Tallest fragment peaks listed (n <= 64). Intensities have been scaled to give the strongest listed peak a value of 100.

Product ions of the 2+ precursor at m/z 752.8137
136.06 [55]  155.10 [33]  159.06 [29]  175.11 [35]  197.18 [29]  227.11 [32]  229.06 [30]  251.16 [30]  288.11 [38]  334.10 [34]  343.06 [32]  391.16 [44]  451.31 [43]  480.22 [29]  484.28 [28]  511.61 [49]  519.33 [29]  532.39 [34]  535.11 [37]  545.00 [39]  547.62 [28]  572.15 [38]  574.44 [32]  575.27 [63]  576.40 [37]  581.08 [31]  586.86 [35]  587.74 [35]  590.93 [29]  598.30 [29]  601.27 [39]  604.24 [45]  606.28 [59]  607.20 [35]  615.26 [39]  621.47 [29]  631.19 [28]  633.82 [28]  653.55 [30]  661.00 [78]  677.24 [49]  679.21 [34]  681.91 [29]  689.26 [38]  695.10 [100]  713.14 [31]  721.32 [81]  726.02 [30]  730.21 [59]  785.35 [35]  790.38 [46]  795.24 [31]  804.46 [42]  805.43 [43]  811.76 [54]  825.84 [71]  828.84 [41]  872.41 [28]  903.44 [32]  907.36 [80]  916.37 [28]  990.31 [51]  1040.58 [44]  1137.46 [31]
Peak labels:
159.06 → Imm-W
175.11 → y1+
451.31 → b4+
519.33 → y4+
598.30 → b5+
601.27 → y9++
606.28 → y5+
721.32 → y6+
907.36 → y7+
Likeliest peptide: FGVM[Oxidation]M[Oxidation]WDSTQDR
How sure: 90%
Calculated monoisotopic mass: 1503.6123 Da; Bond coverage: 7 of 11; Organism: Trichodesmium erythraeum; Neutral mass: 1503.613 Da; Order not fixed by the main ion series: F1-V3, T9-D11

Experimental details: Sample: Trichodesmium erythraeum IMS101. Recorded for this sample: strain: IMS101. The peptides result from digestion with trypsin. MS used: Orbitrap Fusion. Low-resolution MS/MS; allow 0.5 m/z on fragment masses.